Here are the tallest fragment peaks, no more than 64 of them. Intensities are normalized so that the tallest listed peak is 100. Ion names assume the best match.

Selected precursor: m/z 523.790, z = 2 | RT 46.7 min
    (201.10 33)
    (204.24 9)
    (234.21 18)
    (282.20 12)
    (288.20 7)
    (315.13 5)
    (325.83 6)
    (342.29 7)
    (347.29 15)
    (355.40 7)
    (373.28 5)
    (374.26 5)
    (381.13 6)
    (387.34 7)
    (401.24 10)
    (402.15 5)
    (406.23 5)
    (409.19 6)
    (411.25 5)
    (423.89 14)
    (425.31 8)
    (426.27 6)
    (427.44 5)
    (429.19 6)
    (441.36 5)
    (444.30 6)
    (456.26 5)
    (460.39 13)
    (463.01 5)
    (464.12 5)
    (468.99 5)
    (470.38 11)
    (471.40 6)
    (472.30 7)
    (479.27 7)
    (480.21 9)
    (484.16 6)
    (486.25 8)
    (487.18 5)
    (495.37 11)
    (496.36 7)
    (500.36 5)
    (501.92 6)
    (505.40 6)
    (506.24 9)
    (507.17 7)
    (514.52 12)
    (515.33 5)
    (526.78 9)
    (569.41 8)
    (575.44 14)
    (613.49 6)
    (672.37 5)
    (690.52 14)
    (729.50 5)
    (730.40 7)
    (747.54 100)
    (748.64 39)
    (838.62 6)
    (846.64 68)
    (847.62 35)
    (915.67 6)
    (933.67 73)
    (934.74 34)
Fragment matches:
ion	m/z
b2	201.10
y2	234.21
b3-H2O	282.20
y3	347.29
y8 2+	423.89
y4	460.39
b5	472.30
b6-H2O	569.41
y5	575.44
y6	690.52
y7-H2O	729.50
y7-NH3	730.40
y7	747.54
y7 iso1	748.64
y8	846.64
y8 iso1	847.62
y9-H2O	915.67
y9	933.67
y9 iso1	934.74
Likeliest peptide: LSVGDDLLSK
P(correct): 99%
Modified residues: none
Molecular formula: C45H79N11O17
Intensity explained: 63%
Cleavages seen: 8 of 9
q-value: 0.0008
Precursor neutral mass: 1045.565 Da
Specificity: one end was not made by the enzyme

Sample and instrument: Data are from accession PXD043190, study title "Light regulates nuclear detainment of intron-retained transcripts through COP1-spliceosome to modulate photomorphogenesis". The sample comes from Arabidopsis thaliana. Sample details: genotype: DCS4 overexpression (Flag tag); treatment: immunoprecipitation bait DCS4 (Flag tag). Proteolytic enzyme: trypsin. Spectra were recorded on Orbitrap Fusion using HCD fragmentation. Expect fragment mass errors of up to 0.5 m/z.